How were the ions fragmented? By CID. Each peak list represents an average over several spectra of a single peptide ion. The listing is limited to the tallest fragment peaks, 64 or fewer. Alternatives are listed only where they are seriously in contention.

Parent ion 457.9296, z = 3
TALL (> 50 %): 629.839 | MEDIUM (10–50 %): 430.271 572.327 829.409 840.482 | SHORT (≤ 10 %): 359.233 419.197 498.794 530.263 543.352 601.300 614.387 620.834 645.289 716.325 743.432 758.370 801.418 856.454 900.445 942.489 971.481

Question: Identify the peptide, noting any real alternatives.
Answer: {"IDFRPEAIAALR": "99%"}

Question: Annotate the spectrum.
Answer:
| m/z | ion |
|---|---|
| 359.233 | y(3) |
| 419.197 | int. DFR |
| 430.271 | y(4) |
| 498.794 | y(9) 2+ |
| 530.263 | int. FRPE |
| 543.352 | y(5) |
| 572.327 | y(10) 2+ |
| 614.387 | y(6) |
| 620.834 | y(11)-H2O 2+ |
| 629.839 | y(11) 2+ |
| 743.432 | y(7) |
| 758.370 | b(6) |
| 801.418 | a(7) |
| 829.409 | b(7) |
| 840.482 | y(8) |
| 942.489 | b(8) |

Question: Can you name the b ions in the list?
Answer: b6, b7 and b8.

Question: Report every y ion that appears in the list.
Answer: y3, y4, y5, y6, y7, y8, y9, y10 and y11.

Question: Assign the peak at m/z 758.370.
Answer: m/z 758.370, ion b(6), the first 6 residues (IDFRPE), charge 1+.